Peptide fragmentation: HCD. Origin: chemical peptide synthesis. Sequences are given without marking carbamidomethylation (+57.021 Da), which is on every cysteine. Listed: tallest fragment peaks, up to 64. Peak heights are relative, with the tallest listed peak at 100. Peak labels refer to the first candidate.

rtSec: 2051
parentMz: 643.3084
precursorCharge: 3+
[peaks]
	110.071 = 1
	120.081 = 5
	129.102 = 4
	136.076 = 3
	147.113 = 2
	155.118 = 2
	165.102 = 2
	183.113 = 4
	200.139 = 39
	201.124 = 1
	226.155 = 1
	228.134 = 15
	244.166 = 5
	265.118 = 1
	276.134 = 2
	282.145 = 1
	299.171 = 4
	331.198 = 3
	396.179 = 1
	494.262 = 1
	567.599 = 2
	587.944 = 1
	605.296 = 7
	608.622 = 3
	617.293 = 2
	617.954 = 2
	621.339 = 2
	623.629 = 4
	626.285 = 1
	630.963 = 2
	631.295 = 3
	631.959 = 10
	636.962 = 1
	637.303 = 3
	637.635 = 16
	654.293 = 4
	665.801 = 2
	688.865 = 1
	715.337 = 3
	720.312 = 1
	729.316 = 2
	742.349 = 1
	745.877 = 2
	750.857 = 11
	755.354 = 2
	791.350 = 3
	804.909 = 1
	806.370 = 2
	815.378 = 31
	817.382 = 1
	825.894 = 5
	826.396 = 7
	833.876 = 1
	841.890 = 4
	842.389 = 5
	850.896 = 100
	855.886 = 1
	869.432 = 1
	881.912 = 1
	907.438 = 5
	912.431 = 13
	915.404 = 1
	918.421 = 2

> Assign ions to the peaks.
147.113  y1
244.166  y2
331.198  y3
494.262  y4
654.293  y5
791.350  y6
396.179  y6^2
665.801  y10^2
715.337  y11^2
750.857  y12^2
815.378  y13^2
850.896  y14^2
567.599  y14^3
907.438  y15^2
605.296  y15^3
228.134  b2
299.171  b3
129.102  y1-18
226.155  y2-18
742.349  y12-17^2
806.370  y13-18^2
841.890  y14-18^2
842.389  y14-17^2
282.145  b3-17
833.876  b14-18^2
200.139  a2
637.303  precursor-18^3
637.635  precursor-17^3
110.071  imm H
136.076  imm Y

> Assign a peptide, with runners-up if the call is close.
#1 NLAEAVRGYYHCYSPK, 99%